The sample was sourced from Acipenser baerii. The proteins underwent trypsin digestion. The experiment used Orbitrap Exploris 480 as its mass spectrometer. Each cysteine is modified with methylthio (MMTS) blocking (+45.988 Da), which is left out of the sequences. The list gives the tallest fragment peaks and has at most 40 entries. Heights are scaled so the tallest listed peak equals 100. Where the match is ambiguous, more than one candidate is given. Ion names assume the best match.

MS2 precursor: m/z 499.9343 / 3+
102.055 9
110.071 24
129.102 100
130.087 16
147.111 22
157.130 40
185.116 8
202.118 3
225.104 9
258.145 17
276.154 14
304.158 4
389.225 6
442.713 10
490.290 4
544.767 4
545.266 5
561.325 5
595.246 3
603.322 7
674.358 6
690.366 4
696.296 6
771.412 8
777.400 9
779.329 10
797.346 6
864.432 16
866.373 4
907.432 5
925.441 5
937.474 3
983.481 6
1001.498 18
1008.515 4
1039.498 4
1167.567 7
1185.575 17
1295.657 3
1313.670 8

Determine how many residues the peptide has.
The peptide has 14 residues.

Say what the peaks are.
102.055 imm E | 110.071 imm H | 129.102 y(1)-H2O | 130.087 y(1)-NH3 | 147.111 y(1) | 258.145 y(2)-H2O | 276.154 y(2) | 490.290 y(4) | 544.767 y(10)^2 | 561.325 y(5) | 690.366 y(6) | 777.400 y(7) | 864.432 y(8) | 937.474 b(9) | 983.481 y(9)-H2O | 1001.498 y(9) | 1008.515 b(10) | 1167.567 y(11)-H2O | 1185.575 y(11) | 1295.657 y(12)-H2O | 1313.670 y(12)

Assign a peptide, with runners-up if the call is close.
1) ALKPSHSSEATIEK [high]

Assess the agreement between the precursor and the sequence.
Calculated m/z 499.9351 implies an error of -1.6 ppm.

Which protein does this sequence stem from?
Vitellogenin (E1AW13), residues 1016 to 1029 (other genes whose proteins hold it: 1).

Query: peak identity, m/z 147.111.
m/z: 147.111 | Ion: y(1) | Description: the last residue (K), charge 1+